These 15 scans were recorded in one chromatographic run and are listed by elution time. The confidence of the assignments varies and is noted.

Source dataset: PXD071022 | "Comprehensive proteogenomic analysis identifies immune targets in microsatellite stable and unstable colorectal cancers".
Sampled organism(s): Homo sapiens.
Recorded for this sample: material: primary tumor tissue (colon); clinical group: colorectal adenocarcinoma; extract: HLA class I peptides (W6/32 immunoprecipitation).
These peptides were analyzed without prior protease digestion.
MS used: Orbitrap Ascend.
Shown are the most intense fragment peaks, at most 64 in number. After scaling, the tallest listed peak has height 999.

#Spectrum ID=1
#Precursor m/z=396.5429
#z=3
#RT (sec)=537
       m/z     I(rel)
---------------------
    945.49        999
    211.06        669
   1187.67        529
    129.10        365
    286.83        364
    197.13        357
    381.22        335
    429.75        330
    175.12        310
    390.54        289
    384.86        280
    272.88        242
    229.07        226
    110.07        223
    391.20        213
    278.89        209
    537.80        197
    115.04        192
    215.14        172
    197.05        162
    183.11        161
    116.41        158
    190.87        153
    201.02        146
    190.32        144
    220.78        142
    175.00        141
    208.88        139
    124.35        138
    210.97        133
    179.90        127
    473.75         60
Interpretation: no peptide assigned

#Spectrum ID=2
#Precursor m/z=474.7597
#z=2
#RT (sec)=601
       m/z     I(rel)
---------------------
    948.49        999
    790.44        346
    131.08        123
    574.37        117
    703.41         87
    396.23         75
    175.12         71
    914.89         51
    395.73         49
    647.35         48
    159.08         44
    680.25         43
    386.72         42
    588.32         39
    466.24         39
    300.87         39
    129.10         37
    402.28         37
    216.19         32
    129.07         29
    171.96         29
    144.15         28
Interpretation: SASEATVKR
How sure: 95%
Annotated peaks:
175.12,y1
402.28,y3
574.37,y5
703.41,y6
790.44,y7
395.73,y7^2
159.08,b2
386.72,y7-H2O^2
131.08,a2
466.24,parent-NH3^2

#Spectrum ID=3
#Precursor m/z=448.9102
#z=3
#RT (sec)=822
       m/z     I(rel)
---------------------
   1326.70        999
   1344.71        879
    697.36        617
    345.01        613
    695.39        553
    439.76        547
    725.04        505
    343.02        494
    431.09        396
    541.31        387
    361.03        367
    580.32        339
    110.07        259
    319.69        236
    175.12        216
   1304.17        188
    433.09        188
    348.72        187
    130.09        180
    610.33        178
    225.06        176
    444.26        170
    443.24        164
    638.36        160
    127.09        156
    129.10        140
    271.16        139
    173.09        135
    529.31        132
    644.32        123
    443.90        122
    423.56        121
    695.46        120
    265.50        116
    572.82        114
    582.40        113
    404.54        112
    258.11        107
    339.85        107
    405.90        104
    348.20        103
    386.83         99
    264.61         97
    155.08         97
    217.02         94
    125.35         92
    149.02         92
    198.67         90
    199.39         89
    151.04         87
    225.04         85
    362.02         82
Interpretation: no reliable match

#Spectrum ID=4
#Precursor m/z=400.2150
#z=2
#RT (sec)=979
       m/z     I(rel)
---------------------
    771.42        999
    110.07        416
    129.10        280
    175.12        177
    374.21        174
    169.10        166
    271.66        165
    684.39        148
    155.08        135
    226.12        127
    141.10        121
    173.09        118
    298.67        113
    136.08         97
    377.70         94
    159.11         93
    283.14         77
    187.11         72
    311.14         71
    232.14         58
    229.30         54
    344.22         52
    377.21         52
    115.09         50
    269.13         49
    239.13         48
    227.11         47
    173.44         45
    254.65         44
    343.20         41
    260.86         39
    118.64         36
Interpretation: no peptide assigned

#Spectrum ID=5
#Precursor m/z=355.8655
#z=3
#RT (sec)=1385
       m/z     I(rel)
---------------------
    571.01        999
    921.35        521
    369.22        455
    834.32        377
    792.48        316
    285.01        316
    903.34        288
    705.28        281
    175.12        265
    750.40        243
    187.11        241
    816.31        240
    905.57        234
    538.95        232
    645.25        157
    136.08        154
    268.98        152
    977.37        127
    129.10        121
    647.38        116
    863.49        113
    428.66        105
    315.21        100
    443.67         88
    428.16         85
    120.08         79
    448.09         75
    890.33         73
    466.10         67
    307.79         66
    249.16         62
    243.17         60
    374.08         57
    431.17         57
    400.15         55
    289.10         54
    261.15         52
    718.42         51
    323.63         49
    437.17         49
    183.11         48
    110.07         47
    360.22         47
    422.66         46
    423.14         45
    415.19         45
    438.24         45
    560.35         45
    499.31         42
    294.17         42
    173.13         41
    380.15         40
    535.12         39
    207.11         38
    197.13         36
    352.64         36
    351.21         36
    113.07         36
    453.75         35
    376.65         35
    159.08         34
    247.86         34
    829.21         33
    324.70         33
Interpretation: none found

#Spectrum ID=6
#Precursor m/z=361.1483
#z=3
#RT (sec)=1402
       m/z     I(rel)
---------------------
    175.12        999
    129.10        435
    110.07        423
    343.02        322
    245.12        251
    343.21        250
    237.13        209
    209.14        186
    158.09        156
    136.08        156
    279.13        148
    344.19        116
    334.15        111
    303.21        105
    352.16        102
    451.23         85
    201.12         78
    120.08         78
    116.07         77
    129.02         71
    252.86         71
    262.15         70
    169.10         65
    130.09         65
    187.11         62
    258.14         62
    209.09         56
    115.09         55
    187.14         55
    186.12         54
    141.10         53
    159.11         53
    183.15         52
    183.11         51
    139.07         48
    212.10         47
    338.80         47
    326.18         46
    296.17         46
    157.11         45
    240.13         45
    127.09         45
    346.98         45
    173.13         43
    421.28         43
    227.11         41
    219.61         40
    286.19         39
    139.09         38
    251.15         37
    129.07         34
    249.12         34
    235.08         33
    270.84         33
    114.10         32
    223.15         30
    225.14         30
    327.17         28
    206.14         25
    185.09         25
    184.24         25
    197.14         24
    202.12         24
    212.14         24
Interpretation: no confident match

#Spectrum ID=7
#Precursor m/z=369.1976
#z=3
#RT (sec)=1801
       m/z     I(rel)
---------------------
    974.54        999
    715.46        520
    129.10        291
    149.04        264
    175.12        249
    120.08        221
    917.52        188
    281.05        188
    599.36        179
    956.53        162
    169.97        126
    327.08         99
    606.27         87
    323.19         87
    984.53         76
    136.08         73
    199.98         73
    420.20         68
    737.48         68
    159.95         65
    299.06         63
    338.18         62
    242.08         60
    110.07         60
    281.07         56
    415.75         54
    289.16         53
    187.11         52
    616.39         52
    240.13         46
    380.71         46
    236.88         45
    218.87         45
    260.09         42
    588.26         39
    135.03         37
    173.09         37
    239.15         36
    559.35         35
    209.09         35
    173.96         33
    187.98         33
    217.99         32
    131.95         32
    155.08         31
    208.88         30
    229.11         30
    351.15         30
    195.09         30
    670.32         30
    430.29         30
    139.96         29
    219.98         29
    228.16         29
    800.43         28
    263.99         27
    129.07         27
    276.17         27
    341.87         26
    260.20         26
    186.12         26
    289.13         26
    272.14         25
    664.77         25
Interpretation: MGSDVSVVRR
How sure: 98%
Annotated peaks:
175.12,y1
430.29,y3
616.39,y5
715.46,y6
415.75,y7^2
917.52,y8
974.54,y9
599.36,y5-NH3
956.53,y9-H2O
187.11,int(VS)
242.08,int(GSD-H2O)
260.09,int(GSD)

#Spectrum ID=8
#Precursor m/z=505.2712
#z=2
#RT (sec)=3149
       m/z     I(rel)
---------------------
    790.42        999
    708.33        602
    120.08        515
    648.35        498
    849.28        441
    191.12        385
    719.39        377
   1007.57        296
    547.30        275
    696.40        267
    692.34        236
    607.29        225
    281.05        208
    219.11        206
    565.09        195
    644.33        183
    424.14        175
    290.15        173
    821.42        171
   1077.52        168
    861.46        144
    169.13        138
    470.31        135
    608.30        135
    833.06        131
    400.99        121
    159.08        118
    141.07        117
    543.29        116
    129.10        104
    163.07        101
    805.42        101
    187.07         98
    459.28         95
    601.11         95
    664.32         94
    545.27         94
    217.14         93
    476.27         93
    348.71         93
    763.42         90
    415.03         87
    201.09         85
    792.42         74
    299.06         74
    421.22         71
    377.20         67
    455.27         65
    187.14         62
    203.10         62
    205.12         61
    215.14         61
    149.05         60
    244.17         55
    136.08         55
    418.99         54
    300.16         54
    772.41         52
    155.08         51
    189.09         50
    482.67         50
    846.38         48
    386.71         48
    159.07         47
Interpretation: no reliable match
Seems to contain ions of: GEITGEVRM(ox) [z=2] - b2 187.07, b3 300.16, y3 421.22, y5 607.29, y6 708.33, y7 821.42

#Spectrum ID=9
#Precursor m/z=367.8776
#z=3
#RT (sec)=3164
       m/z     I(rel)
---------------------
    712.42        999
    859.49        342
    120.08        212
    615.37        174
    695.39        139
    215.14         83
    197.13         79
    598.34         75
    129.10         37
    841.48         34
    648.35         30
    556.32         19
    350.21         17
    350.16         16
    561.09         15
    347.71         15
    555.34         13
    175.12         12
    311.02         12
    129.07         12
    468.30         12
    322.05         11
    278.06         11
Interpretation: EIFPGGIRGR
How sure: 90%
Annotated peaks:
175.12,y1
615.37,y6
712.42,y7
859.49,y8
598.34,y6-NH3
695.39,y7-NH3
215.14,a2
120.08,imm(F)

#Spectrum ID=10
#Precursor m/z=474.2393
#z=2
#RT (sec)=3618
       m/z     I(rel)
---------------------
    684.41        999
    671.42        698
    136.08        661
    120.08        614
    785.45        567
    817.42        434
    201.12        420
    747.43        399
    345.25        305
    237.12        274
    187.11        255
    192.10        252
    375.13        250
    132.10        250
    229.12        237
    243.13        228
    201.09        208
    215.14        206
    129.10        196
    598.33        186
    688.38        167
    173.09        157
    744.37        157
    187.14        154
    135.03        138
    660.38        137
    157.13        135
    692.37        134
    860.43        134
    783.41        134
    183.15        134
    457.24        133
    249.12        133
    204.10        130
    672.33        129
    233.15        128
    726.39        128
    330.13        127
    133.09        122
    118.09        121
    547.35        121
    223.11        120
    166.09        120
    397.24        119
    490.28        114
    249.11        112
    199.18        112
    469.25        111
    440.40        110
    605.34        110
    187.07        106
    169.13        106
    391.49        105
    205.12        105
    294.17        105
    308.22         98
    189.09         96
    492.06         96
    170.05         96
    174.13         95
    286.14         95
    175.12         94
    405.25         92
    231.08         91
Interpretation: no reliable match

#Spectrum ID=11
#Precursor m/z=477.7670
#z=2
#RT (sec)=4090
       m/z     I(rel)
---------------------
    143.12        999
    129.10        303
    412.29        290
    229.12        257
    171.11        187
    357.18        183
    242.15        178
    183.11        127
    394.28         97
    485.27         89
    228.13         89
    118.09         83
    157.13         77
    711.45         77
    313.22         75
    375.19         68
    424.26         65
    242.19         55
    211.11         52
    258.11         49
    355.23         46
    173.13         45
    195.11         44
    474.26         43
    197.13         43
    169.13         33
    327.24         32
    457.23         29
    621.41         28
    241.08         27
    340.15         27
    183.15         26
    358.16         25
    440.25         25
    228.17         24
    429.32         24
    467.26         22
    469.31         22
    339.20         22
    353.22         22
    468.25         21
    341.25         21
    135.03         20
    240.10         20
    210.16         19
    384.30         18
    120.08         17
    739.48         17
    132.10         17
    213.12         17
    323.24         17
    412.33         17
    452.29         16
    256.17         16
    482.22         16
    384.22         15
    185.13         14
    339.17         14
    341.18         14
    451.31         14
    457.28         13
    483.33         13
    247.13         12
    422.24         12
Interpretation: GLAPQIQDL
How sure: 50%
Lower-ranked matches: GIAPQIQDL 50%
Mass alone cannot separate the I and L versions.
Annotated peaks (top candidate):
132.10,y1
247.13,y2
375.19,y3
171.11,b2
242.15,b3
339.20,b4
467.26,b5
229.12,y2-H2O
357.18,y3-H2O
358.16,y3-NH3
143.12,a2
157.13,int(LA-CO)
185.13,int(LA)

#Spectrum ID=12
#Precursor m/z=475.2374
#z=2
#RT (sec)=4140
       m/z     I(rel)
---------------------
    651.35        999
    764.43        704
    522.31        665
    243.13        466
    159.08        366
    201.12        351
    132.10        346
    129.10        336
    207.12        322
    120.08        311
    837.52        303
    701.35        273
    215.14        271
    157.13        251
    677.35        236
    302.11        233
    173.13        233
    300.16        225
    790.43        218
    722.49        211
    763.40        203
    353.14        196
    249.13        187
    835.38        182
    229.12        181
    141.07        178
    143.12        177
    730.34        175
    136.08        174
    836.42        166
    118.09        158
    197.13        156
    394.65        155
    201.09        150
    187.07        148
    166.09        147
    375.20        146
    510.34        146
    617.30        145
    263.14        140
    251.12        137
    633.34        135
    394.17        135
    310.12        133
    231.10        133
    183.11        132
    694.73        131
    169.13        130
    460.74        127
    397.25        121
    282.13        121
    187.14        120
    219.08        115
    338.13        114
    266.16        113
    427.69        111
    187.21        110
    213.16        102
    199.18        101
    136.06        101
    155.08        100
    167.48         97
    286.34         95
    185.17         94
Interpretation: no reliable match

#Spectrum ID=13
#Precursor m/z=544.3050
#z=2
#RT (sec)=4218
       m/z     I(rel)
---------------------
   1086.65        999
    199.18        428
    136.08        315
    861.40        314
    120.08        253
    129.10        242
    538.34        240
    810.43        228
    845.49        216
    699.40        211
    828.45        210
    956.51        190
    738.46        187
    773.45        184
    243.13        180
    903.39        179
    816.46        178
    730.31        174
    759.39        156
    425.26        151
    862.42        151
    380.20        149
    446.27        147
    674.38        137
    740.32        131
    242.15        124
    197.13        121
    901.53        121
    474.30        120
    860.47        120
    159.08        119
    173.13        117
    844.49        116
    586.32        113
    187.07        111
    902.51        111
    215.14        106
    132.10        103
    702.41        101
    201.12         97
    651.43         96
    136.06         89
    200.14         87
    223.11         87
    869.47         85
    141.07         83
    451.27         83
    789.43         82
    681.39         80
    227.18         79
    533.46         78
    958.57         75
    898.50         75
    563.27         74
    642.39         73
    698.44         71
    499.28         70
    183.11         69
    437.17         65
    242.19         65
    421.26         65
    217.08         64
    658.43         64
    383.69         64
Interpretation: QEKLSLEQL
How sure: 95%
Annotated peaks:
132.10,y1
702.41,y6
586.32,b5
699.40,b6
828.45,b7
956.51,b8
242.15,y2-H2O
243.13,y2-NH3
681.39,b6-H2O

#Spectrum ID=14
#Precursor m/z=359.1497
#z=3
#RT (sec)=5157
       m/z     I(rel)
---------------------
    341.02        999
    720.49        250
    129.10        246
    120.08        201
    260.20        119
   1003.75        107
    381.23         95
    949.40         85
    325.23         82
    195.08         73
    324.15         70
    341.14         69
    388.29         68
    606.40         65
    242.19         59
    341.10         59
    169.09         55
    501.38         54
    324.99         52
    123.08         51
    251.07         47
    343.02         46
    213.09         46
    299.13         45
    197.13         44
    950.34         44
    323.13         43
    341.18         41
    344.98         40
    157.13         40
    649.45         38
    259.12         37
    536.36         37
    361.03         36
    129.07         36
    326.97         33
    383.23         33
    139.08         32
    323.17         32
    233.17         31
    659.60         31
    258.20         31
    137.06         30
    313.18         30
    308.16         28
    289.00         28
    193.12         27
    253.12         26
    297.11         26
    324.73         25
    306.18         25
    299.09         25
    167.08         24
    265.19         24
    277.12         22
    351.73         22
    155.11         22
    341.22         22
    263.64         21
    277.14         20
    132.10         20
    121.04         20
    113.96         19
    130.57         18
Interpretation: unassigned

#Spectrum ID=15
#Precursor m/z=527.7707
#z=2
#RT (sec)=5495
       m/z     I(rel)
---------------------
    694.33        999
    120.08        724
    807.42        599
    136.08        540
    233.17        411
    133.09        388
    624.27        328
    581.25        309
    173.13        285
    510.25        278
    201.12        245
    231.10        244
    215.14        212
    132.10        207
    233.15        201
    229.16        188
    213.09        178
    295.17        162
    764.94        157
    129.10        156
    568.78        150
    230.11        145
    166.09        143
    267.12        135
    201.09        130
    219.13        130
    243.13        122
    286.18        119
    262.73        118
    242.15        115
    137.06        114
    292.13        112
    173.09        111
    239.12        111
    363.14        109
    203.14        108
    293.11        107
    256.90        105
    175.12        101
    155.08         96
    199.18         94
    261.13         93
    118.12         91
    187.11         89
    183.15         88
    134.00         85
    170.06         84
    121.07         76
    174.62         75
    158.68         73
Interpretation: no peptide assigned